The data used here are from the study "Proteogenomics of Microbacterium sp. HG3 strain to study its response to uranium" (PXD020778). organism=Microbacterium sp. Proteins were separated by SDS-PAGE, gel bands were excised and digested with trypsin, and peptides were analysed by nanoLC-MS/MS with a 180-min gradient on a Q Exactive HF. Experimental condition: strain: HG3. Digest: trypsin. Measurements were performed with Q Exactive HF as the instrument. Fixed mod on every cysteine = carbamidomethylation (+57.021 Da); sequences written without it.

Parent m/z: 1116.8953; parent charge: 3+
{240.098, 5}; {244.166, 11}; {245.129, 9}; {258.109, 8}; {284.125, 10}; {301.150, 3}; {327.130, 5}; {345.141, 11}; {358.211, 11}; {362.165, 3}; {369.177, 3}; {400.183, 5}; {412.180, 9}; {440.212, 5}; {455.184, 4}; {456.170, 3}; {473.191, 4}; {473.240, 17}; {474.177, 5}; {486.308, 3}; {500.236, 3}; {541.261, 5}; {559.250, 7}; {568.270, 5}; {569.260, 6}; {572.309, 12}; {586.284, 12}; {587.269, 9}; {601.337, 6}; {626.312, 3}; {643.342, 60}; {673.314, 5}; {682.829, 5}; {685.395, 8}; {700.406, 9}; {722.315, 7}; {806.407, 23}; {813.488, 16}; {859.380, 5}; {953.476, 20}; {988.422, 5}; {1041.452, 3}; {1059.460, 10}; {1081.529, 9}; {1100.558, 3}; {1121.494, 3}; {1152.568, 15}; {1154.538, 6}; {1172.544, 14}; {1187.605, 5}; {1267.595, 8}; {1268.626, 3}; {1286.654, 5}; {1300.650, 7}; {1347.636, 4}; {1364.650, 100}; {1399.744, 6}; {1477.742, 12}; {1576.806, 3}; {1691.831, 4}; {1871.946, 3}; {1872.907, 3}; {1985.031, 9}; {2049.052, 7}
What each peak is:
- 240.098: int. EQ-H2O
- 244.166: y(2)
- 245.129: int. PF
- 258.109: int. EQ
- 284.125: int. PDA
- 327.130: b(4)-H2O
- 345.141: b(4)
- 358.211: y(3)
- 400.183: int. PSTN
- 412.180: int. PDAQ
- 455.184: b(5)-H2O
- 456.170: b(5)-NH3
- 473.240: int. PFLD
- 486.308: int. LKPF
- 559.250: int. PDAQF
- 568.270: b(6)-H2O
- 569.260: b(6)-NH3
- 572.309: int. PFLDV
- 586.284: b(6)
- 626.312: y(6)-NH3
- 643.342: y(6)
- 673.314: b(7)
- 682.829: y(12)²⁺
- 685.395: int. PFLDVL
- 722.315: int. PDAQFY
- 806.407: y(7)
- 859.380: b(9)
- 953.476: y(8)
- 988.422: b(10)
- 1041.452: b(11)-H2O
- 1059.460: b(11)
- 1081.529: y(9)
- 1152.568: y(10)
- 1154.538: b(12)-H2O
- 1172.544: b(12)
- 1267.595: y(11)
- 1300.650: b(13)
- 1347.636: y(12)-NH3
- 1364.650: y(12)
- 1477.742: y(13)
- 1576.806: y(14)
- 1691.831: y(15)
- 1871.946: b(18)
- 1985.031: b(19)
- 2049.052: y(18)
Candidates, best first:
#1 SGAEQLSGEEALKPFLDVLPDAQFYPSTNPK, probability 99%
Mods: none
Theoretical neutral mass: 3347.6562 Da
Mass error: +2.4 ppm
Bonds covered: 20 of 30
Observed mass: 3347.664 Da
Order not fixed by the main ion series: S1-E4, Q5-L6, G8-E9, P14-L16, P26-T28, P30-K31